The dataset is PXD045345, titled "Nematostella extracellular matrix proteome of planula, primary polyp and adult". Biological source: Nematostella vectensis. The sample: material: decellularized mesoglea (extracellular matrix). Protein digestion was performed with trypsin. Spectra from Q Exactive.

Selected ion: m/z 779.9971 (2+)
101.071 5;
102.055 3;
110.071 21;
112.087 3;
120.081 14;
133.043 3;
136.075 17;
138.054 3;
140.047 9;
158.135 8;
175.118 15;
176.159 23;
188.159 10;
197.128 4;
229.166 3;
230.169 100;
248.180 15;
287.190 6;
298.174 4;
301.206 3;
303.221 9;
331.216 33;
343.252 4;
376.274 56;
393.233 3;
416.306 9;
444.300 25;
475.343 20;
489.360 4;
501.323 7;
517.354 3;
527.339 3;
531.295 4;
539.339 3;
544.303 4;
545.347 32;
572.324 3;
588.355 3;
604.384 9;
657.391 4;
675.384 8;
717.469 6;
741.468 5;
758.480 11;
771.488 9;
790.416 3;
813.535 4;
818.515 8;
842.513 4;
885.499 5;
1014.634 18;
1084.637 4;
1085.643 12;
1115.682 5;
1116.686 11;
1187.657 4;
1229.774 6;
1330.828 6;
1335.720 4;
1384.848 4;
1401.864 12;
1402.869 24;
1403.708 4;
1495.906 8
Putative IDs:
  (+229.16)-TITPVTLEVK(+229.16) 99%
Modifications: a TMT 6/10/11-plex tag on the N-terminus and a TMT 6/10/11-plex tag on K10; Formula: C66[13C]8H129N13[15N]2O20; Error: +3.1 ppm; Share of listed intensity explained: 52%; Backbone bonds with an ion: 8 of 9; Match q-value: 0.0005; From protein: Lipid droplet-regulating VLDL assembly factor AUP1 (NEMVEDRAFT_v1g247626, A7SVC7); Residues: 171-180; Species: Nematostella vectensis; Observed mass: 1557.980 Da; Residues whose order the peaks leave open: P4-V5
Fragment ions: 376.274 is y1 | 475.343 is y2 | 604.384 is y3 | 717.469 is y4 | 818.515 is y5 | 1014.634 is y7 | 1115.682 is y8 | 331.216 is b1 | 444.300 is b2 | 545.347 is b3 | 741.468 is b5 | 842.513 is b6 | 1084.637 is b8 | 527.339 is b3-H2O | 303.221 is a1 | 416.306 is a2 | 517.354 is a3 | 298.174 is int(TPV) | 102.055 is imm E | 230.169 is tag ion